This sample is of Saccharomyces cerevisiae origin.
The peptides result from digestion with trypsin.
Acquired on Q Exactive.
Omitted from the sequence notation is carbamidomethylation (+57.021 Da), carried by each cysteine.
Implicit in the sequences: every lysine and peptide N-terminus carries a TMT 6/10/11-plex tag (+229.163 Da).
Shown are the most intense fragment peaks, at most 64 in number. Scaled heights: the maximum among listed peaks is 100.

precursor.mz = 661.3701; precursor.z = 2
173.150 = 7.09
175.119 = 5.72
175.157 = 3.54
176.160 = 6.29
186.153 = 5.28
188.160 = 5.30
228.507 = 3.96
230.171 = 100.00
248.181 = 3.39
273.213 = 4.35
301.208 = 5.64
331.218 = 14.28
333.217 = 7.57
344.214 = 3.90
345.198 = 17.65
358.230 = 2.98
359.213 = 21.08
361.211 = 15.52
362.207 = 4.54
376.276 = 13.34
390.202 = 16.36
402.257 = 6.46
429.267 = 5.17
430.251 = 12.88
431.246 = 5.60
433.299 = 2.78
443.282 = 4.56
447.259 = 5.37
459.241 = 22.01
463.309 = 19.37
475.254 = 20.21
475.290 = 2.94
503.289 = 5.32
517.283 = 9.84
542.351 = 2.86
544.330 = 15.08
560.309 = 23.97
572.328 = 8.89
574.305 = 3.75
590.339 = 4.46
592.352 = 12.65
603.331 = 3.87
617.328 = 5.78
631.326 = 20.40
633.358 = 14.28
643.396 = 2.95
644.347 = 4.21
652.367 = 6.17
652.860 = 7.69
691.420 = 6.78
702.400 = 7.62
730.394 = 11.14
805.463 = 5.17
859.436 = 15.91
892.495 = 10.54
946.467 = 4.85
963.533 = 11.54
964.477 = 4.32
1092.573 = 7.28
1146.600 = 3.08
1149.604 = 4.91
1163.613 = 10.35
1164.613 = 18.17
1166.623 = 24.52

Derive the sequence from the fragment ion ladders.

Precursor m/z 661.3701 at 2+ works out to 1320.726 Da neutral mass.

For the y series, read from the C-terminus and start from water plus a proton (19.018):
y1 376.276: +357.258 = K(+229.16)
y2 463.309: +87.033 = S
y3 592.352: +129.043 = E
y4 691.420: +99.068 = V
y5 805.463: +114.043 = N
y6 892.495: +87.032 = S
y7 963.533: +71.038 = A
Whole peptide (MH+) minus the last y ion: 358.20 = E with the terminal +229.16

Stepping through the b ions from the N-terminus, beginning from a proton (1.007):
b1 359.213: +358.206 = E with the terminal +229.16
b2 430.251: +71.038 = A
b3 517.283: +87.032 = S
b4 631.326: +114.043 = N
b5 730.394: +99.068 = V
b6 859.436: +129.042 = E
b7 946.467: +87.031 = S
From the last b ion to the whole peptide (MH+, less water): 357.26 = K(+229.16)

The matched peptide reads EASNVESK and has a calculated mass of 1320.729 Da.

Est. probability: 99%
Matched peaks: tag ion = 230.171 | a1 = 331.218 | b1 = 359.213 | y1 = 376.276 | a2 = 402.257 | b2 = 430.251 | y2 = 463.309 | b3 = 517.283 | y3 = 592.352 | a4 = 603.331 | b4 = 631.326 | prec-H2O++ = 652.367 | prec-NH3++ = 652.860 | y4 = 691.420 | a5 = 702.400 | b5 = 730.394 | y5 = 805.463 | b6 = 859.436 | y6 = 892.495 | b7 = 946.467 | y7 = 963.533